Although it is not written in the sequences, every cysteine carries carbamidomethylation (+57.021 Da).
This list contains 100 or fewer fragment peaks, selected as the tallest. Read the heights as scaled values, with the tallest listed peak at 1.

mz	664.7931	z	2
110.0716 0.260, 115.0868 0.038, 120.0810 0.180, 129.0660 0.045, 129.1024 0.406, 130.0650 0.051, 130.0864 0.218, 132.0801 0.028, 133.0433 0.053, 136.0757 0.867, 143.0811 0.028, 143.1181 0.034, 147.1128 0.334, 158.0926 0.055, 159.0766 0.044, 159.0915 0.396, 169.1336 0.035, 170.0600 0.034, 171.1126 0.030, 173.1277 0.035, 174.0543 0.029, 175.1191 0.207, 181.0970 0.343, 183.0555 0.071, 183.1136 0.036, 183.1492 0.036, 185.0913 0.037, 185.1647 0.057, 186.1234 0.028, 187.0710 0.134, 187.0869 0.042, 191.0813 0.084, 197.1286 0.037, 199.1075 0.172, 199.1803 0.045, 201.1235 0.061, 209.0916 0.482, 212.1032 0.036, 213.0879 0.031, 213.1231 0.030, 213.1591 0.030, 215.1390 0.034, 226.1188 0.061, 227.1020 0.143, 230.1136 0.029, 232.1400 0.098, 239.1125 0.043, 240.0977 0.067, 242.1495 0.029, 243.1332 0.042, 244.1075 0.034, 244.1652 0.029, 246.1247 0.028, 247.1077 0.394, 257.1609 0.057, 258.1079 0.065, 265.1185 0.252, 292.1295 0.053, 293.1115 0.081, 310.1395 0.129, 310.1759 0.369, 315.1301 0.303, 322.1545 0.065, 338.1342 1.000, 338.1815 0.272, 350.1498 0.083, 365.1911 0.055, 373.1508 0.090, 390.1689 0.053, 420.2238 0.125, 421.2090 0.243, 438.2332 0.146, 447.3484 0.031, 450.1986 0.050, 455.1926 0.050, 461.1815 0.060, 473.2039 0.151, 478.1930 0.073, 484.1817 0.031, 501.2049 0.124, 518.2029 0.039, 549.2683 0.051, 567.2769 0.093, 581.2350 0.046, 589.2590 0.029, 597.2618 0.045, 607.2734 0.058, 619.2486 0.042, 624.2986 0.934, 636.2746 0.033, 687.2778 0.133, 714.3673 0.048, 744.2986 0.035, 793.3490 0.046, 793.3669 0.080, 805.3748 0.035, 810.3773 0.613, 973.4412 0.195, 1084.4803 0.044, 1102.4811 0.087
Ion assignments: 147.11 y1 | 310.18 y2 | 438.23 y3 | 567.28 y4 | 624.30 y5 | 810.38 y6 | 973.44 y7 | 1102.48 y8 | 227.10 b2 | 129.10 y1-H2O | 130.09 y1-NH3 | 420.22 y3-H2O | 421.21 y3-NH3 | 549.27 y4-H2O | 607.27 y5-NH3 | 793.35 y6-NH3 | 1084.48 y8-H2O | 209.09 b2-H2O | 338.13 b3-H2O | 687.28 b5-H2O | 744.30 b6-H2O | 199.11 a2 | 159.08 internal-GE-CO | 187.07 internal-GE | 230.11 internal-EQ-CO | 240.10 internal-EQ-H2O | 244.11 internal-WG | 258.11 internal-EQ | 265.12 internal-EY-CO | 292.13 internal-QY | 293.11 internal-EY | 315.13 internal-GEQ | 322.15 internal-YW-CO | 350.15 internal-YW | 373.15 internal-WGE | 390.17 internal-PEY | 478.19 internal-GEQY | 501.20 internal-WGEQ | 136.08 immonium Y | 159.09 immonium W
Top candidate: EPEYWGEQYK - 99%
Modifications: none
Formula: C62H81N13O20
Explained intensity: 68%
Cleavages seen: 8 of 9
Order not shown by the fragments: E1-P2

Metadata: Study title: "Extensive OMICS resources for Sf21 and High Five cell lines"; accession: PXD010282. Species listed for the study: Spodoptera frugiperda and Trichoplusia ni. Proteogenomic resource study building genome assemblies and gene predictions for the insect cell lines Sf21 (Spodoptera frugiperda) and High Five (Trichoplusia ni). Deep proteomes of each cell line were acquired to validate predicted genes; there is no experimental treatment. Sample conditions: strain: Sf21; material: cells; extract: tryptic peptides, high pH reversed-phase prefractionated; method: MaxQuant Andromeda peak list, HCD FTMS. The protein sample was treated with trypsin for digestion. Charge deconvolution was applied to those fragments whose charge was readable.